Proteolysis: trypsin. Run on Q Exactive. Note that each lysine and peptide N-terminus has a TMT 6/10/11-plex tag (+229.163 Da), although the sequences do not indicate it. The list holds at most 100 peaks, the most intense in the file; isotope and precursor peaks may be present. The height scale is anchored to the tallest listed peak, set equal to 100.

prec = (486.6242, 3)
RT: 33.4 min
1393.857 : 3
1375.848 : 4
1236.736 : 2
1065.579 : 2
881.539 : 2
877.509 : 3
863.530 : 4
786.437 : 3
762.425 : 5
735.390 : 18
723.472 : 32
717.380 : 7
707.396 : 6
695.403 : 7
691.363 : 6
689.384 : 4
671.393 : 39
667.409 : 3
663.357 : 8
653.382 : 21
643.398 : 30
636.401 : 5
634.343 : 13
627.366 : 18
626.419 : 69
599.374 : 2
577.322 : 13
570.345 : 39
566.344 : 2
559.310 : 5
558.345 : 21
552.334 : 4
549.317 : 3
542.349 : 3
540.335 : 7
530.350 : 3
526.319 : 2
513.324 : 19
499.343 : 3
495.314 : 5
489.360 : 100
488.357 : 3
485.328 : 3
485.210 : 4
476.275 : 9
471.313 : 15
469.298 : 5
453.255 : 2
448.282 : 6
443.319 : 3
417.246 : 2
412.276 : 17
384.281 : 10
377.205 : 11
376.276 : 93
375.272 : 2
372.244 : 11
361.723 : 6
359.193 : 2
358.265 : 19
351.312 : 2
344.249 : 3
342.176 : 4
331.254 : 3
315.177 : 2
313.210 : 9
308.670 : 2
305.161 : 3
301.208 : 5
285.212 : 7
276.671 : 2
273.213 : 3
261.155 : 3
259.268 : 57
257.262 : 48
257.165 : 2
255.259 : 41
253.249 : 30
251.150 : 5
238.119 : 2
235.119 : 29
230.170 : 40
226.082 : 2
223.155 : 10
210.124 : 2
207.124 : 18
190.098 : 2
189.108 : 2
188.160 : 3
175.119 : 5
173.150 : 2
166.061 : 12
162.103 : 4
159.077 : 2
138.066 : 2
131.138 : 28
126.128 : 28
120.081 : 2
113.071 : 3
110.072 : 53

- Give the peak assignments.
  489.360 (y2), 376.276 (y1), 626.419 (y3), 110.072 (H immonium), 230.170 (cleaved tag), 570.345 (b4-CH4SO), 671.393 (b5-CH4SO), 723.472 (y4), 131.138 (reporter ion), 126.128 (reporter ion), 358.265 (y1-H2O), 513.324 (b3-CH4SO), 735.390 (b5), 412.276 (b2-CH4SO), 634.343 (b4), 577.322 (b3), 377.205 (b1), 476.275 (b2), 717.380 (b5-H2O), 707.396 (a5), 448.282 (a2), 559.310 (b3-H2O), 863.530 (y6-H2O), 881.539 (y6), 359.193 (int. VTGT)

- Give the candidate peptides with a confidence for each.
    M(ox)VTGTPHIK: 99%
Probably co-isolated: AAVSHVNQVFR (3+), giving 175.119 (y1), 372.244 (b2), 471.313 (b3), 549.317 (y4), 558.345 (b4), 663.357 (y5), 695.403 (b5), 762.425 (y6)